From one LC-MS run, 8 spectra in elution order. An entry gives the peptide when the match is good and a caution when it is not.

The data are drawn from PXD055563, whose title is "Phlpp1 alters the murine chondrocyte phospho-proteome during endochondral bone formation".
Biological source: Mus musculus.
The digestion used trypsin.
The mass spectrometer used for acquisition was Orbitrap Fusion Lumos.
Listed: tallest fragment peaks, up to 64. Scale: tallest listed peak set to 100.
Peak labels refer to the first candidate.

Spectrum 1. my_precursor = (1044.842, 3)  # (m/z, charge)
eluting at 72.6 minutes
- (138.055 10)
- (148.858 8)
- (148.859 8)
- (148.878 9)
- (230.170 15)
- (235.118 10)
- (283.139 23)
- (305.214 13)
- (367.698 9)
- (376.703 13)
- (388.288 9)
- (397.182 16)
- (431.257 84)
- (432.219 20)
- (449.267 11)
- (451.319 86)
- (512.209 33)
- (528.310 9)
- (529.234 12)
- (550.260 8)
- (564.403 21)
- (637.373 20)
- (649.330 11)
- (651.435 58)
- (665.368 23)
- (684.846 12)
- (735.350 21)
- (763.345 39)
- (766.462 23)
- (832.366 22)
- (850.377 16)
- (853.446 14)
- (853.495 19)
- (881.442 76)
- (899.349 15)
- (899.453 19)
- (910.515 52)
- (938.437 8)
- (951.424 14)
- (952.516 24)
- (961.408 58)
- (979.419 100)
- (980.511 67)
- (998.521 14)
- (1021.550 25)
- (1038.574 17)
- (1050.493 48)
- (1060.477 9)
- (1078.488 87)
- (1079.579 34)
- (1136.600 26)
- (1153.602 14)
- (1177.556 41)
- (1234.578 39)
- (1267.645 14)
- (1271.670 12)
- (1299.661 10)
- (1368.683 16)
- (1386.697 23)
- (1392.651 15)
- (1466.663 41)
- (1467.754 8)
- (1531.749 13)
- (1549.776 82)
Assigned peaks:
451.32 → y1 +K(tmtpro)
564.40 → y2 +I
651.44 → y3 +S
766.46 → y4 +D
853.50 → y5 +S
910.52 → y6 +G
1038.57 → y7 +Q
1153.60 → y8 +D
1267.65 → y9 +N
1549.78 → y12 +PGQ
529.23 → b2 +(tmtpro)-GS(ph)
763.35 → b4 +PH
850.38 → b5 +S
979.42 → b6 +E
1078.49 → b7 +V
1177.56 → b8 +V
1234.58 → b9 +G
1021.55 → y7-NH3
431.26 → b2-H3PO4
528.31 → b3-H3PO4
665.37 → b4-H3PO4
832.37 → b5-H2O
376.70 → b5-H3PO4(2+)
881.44 → b6-H3PO4
961.41 → b6-H2O
980.51 → b7-H3PO4
1060.48 → b7-H2O
1079.58 → b8-H3PO4
1136.60 → b9-H3PO4
1299.66 → b10-H3PO4
1386.70 → b11-H3PO4
1466.66 → b11-H2O
735.35 → a4
951.42 → a6
1050.49 → a7
235.12 → internal PH
283.14 → internal PGQ
397.18 → internal PGQN
512.21 → internal PGQND
550.26 → internal PHSEV
649.33 → internal PHSEVV
305.21 → cleaved tag
Sequence: (tmtpro)-GS(ph)PHSEVVGYSVPGQNDQGSDSIK(tmtpro)
Match probability: 99%
Matched intensity: 83%

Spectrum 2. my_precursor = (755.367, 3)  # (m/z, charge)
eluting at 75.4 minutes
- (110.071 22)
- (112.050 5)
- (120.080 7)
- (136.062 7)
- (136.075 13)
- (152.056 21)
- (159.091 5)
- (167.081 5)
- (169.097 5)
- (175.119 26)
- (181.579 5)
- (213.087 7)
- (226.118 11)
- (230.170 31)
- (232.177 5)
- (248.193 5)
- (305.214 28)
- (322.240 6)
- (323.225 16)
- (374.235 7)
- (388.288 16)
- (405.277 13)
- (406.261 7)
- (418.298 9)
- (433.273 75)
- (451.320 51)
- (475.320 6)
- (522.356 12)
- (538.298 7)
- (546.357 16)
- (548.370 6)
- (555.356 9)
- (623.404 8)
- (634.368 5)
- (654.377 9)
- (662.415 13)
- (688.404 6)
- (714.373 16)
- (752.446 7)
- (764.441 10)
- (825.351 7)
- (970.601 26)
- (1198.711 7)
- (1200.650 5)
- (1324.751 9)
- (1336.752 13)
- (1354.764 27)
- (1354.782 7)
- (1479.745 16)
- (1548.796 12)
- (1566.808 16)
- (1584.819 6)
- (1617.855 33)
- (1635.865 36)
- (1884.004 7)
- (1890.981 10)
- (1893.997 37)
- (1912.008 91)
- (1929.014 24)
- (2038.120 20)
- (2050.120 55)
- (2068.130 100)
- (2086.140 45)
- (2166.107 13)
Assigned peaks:
175.12 → y1 +R
538.30 → y4 +YVT
970.60 → y5 +K(tmtpro)
1198.71 → y7 +ID
433.27 → b1 +(tmtpro)-Q
634.37 → y8-H3PO4(2+)
1354.76 → y9-H3PO4
714.37 → b4-H3PO4
405.28 → a1
136.08 → imm(Y)
305.21 → cleaved tag
Sequence: (tmtpro)-QPS(ph)DSS(ph)IDK(tmtpro)YVTR
Match probability: 85%
Close rivals: (tmtpro)-QPS(ph)DS(ph)SIDK(tmtpro)YVTR [10%]
Matched intensity: 21%

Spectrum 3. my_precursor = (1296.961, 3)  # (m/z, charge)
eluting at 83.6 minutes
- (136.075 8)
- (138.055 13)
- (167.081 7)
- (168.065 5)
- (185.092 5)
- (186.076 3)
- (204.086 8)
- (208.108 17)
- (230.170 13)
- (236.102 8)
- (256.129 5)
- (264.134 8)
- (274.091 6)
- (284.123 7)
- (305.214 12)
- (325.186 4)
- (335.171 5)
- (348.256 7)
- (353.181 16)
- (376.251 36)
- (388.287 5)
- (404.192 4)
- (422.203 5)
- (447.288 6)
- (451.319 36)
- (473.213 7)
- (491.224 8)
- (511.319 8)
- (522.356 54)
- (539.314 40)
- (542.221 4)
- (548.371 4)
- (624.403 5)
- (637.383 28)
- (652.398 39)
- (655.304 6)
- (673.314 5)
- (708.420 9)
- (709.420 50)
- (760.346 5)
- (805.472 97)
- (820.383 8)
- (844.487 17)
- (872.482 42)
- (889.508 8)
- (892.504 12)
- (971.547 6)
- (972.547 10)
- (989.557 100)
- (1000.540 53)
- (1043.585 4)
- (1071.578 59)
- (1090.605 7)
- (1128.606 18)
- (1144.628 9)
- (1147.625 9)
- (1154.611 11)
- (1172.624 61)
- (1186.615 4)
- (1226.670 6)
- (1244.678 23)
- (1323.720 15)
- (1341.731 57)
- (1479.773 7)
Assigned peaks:
451.32 → y1 +K(tmtpro)
522.36 → y2 +A
637.38 → y3 +D
708.42 → y4 +A
805.47 → y5 +P
892.50 → y6 +S
989.56 → y7 +P
1090.61 → y8 +T
1147.63 → y9 +G
1244.68 → y10 +P
1341.73 → y11 +P
376.25 → b1 +(tmtpro)-A
539.31 → b2 +Y
652.40 → b3 +L
709.42 → b4 +G
872.48 → b5 +Y
1000.54 → b6 +Q
1071.58 → b7 +A
1172.62 → b8 +T
971.55 → y7-H2O
1226.67 → y10-H2O
1323.72 → y11-H2O
1154.61 → b8-H2O
348.26 → a1
511.32 → a2
624.40 → a3
844.49 → a5
972.55 → a6
1043.59 → a7
1144.63 → a8
167.08 → internal PS-H2O
185.09 → internal PS
256.13 → internal PGT
284.12 → internal PAD
353.18 → internal PPGT
136.08 → imm(Y)
305.21 → cleaved tag
Sequence: (tmtpro)-AYLGYQATPSGSSGSLSTSSSSS(ph)PPGTPSPADAK(tmtpro)
Match probability: 35%
Close rivals: (tmtpro)-AYLGYQATPS(ph)GSSGSLSTSSSSSPPGTPSPADAK(tmtpro) [10%]; (tmtpro)-AYLGYQATPSGS(ph)SGSLSTSSSSSPPGTPSPADAK(tmtpro) [10%]; (tmtpro)-AYLGYQATPSGSS(ph)GSLSTSSSSSPPGTPSPADAK(tmtpro) [5%]

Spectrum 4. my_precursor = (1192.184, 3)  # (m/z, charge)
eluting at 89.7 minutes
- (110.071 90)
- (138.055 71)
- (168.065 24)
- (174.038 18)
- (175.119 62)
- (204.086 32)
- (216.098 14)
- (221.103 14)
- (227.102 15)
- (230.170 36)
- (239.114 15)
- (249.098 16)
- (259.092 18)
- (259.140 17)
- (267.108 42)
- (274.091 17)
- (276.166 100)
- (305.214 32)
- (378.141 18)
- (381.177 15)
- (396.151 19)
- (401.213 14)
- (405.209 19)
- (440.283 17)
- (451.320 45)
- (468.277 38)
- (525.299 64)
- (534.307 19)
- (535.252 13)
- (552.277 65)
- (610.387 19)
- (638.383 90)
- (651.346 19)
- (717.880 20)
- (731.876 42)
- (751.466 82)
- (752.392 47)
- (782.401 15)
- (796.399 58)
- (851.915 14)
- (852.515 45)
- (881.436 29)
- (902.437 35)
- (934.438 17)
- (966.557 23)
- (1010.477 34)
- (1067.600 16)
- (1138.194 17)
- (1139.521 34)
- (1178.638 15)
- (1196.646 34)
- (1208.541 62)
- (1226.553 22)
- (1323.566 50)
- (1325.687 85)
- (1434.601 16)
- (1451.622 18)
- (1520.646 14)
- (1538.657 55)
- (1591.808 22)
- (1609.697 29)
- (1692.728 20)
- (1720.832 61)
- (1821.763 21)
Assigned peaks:
175.12 → y1 +R
276.17 → y2 +T
405.21 → y3 +E
552.28 → y4 +F
651.35 → y5 +V
752.39 → y6 +T
881.44 → y7 +E
1010.48 → y8 +E
1139.52 → y9 +E
468.28 → b1 +(tmtpro)-Y
525.30 → b2 +G
638.38 → b3 +L
751.47 → b4 +L
852.52 → b5 +T
966.56 → b6 +N
1067.60 → b7 +T
1196.65 → b8 +E
1325.69 → b9 +E
731.88 → b10(2+) +H
796.40 → b11(2+) +E
1720.83 → b12 +E
934.44 → b13(2+) +M(ox)
259.14 → y2-NH3
535.25 → y4-NH3
1208.54 → y10-H3PO4
1323.57 → y11-H3PO4
1451.62 → y12-H3PO4
1538.66 → y13-H3PO4
1609.70 → y14-H3PO4
1178.64 → b8-H2O
851.92 → b12-H2O(2+)
440.28 → a1
610.39 → a3
216.10 → internal TN
239.11 → internal EH-CO
249.10 → internal EH-H2O
259.09 → internal EE
267.11 → internal EH
378.14 → internal EEH-H2O
396.15 → internal EEH
110.07 → imm(H)
305.21 → cleaved tag
Sequence: (tmtpro)-YGLLTNTEEHEEM(ox)ASQDS(ph)EEETVFETR
Match probability: 98%
Matched intensity: 76%

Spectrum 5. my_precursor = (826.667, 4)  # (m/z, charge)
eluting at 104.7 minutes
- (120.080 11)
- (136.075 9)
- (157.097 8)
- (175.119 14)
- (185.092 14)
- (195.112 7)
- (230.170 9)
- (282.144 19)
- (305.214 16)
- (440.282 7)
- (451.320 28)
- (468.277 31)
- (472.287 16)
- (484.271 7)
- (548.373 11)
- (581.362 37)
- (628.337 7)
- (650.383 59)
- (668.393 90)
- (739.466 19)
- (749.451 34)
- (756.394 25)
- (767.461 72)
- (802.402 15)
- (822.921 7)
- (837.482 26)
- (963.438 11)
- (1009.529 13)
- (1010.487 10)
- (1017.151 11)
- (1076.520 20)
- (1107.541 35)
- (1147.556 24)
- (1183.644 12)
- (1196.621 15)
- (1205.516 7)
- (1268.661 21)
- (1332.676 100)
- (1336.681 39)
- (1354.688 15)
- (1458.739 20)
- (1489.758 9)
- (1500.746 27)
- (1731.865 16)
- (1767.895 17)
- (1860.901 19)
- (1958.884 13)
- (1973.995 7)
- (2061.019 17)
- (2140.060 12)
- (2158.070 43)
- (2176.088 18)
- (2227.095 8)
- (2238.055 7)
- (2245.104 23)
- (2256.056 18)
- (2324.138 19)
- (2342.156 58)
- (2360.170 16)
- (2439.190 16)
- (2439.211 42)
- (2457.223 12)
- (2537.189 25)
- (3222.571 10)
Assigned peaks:
175.12 → y1 +R
837.48 → y7
1009.53 → y9 +GD
1332.68 → y12 +PPE
1958.88 → y17
2256.06 → y20 +PSI
2537.19 → y23 +PPS
468.28 → b1 +(tmtpro)-Y
581.36 → b2 +L
668.39 → b3 +S
767.46 → b4 +V
822.92 → y15-H3PO4(2+)
1860.90 → y17-H3PO4
1974.00 → y18-H3PO4
2061.02 → y19-H3PO4
2158.07 → y20-H3PO4
2238.06 → y20-H2O
2245.10 → y21-H3PO4
2342.16 → y22-H3PO4
2439.21 → y23-H3PO4
650.38 → b3-H2O
749.45 → b4-H2O
440.28 → a1
739.47 → a4
157.10 → internal PS-CO
185.09 → internal PS
195.11 → internal PP
282.14 → internal PPS
120.08 → imm(F)
136.08 → imm(Y)
305.21 → cleaved tag
Sequence: (tmtpro)-YLSVPPSPSISESRS(ph)PPEGDTTLFLSR
Match probability: 80%
Close rivals: (tmtpro)-YLSVPPSPSISES(ph)RSPPEGDTTLFLSR [15%]

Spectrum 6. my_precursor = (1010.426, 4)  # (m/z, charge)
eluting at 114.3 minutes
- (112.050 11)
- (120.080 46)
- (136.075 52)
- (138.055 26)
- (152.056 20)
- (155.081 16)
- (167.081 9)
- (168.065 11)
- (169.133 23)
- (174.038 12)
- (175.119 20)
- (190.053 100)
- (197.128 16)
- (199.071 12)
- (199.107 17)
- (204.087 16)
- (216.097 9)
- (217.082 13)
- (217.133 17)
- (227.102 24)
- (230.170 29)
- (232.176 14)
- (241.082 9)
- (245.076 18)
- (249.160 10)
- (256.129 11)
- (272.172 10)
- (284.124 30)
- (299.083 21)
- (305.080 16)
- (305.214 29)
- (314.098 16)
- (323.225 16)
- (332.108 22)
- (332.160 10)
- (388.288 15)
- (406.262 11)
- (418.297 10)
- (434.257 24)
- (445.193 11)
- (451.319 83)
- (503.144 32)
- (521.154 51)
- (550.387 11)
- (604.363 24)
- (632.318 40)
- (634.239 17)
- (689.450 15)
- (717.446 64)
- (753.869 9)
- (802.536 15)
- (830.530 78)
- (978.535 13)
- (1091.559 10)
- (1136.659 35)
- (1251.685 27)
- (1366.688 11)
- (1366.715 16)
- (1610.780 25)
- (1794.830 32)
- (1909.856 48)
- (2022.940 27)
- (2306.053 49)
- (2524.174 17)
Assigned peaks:
451.32 → y1 +K(tmtpro)
1136.66 → y7
1251.69 → y8 +D
1366.72 → y9 +D
1610.78 → y11 +ED
190.05 → b1 +(ac)-M(ox)
305.08 → b2 +D
521.15 → b4 +TD
634.24 → b5 +L
1794.83 → y13-H3PO4
1909.86 → y14-H3PO4
2022.94 → y15-H3PO4
2306.05 → y18-H3PO4
241.08 → b2-CH4SO
503.14 → b4-H2O
155.08 → internal GP
199.07 → internal DT-H2O
199.11 → internal PE-CO
217.08 → internal DT
227.10 → internal PE
245.08 → internal DE
284.12 → internal GPE
314.10 → internal DTD-H2O
332.11 → internal DTD
445.19 → internal DTDL
120.08 → imm(F)
136.08 → imm(Y)
305.21 → cleaved tag
Sequence: (ac)-M(ox)DTDLYDEFGNYIGPELDS(ph)DEDDDELGRETK(tmtpro)
Match probability: 85%
Matched intensity: 56%

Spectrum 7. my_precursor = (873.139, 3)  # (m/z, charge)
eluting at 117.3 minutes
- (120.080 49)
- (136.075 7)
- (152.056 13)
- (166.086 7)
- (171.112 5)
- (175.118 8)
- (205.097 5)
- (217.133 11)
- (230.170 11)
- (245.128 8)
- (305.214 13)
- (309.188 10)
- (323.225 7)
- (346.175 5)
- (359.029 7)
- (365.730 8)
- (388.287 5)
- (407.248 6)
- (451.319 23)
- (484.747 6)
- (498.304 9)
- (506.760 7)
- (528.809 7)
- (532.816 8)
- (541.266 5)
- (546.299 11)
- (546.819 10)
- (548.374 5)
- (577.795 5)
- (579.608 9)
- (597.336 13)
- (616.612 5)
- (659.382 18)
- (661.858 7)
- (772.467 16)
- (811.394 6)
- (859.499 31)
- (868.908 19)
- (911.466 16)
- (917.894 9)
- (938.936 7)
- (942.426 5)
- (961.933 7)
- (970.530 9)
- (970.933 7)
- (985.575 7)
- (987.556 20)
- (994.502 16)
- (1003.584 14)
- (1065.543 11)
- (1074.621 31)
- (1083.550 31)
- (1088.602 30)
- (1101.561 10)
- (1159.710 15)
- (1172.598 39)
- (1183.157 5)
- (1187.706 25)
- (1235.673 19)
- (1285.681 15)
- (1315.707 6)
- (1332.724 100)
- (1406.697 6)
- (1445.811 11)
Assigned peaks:
175.12 → y1 +R
546.30 → y5
659.38 → y6 +L
772.47 → y7 +I
859.50 → y8 +S
987.56 → y9 +Q
1088.60 → y10 +T
1235.67 → y11 +F
1332.72 → y12 +P
1445.81 → y13 +L
1101.56 → b7
1172.60 → b8 +A
1285.68 → b9 +L
970.53 → y9-NH3
1315.71 → y12-NH3
309.19 → b3-H3PO4(2+)
365.73 → b4-H3PO4(2+)
911.47 → b5-H2O
506.76 → b6-H2O(2+)
1003.58 → b7-H3PO4
1083.55 → b7-H2O
1074.62 → b8-H3PO4
577.80 → b8-H2O(2+)
1187.71 → b9-H3PO4
217.13 → internal PF-CO
245.13 → internal PF
346.18 → internal PFT
120.08 → imm(F)
305.21 → cleaved tag
Sequence: (tmtpro)-RSS(ph)LTTAALPFTQSILSQVGR
Match probability: 50%
Close rivals: (tmtpro)-RS(ph)SLTTAALPFTQSILSQVGR [50%]

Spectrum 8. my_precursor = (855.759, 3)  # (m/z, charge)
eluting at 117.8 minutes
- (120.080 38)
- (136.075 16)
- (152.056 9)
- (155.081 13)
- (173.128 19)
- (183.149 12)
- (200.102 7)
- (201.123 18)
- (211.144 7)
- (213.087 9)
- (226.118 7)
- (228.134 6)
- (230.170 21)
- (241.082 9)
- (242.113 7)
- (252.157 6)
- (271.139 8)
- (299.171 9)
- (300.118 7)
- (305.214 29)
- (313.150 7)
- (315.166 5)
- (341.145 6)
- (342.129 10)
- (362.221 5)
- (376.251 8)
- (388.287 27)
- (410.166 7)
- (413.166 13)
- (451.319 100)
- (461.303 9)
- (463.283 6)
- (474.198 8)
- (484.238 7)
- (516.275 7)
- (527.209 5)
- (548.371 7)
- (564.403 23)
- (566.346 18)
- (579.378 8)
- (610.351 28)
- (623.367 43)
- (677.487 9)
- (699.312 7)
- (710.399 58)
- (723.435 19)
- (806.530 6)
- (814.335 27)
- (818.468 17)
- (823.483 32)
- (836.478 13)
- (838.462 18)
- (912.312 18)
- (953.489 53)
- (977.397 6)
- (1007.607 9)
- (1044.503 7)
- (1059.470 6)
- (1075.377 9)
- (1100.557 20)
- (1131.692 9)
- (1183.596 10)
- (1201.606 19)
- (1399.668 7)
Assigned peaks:
451.32 → y1 +K(tmtpro)
579.38 → y2 +Q
376.25 → b1 +(tmtpro)-A
463.28 → b2 +S
610.35 → b3 +F
723.44 → b4 +L
838.46 → b5 +D
953.49 → b6 +D
1100.56 → b7 +F
1201.61 → b8 +T
836.48 → y5-H3PO4
1183.60 → b8-H2O
1399.67 → b10-H2O
120.08 → imm(F)
305.21 → cleaved tag
Sequence: (tmtpro)-ASFLDDFTESLTSS(ph)TQK(tmtpro)
Match probability: 40%
Close rivals: (tmtpro)-ASFLDDFTESLTS(ph)STQK(tmtpro) [40%]; (tmtpro)-ASFLDDFTESLTSST(ph)QK(tmtpro) [15%]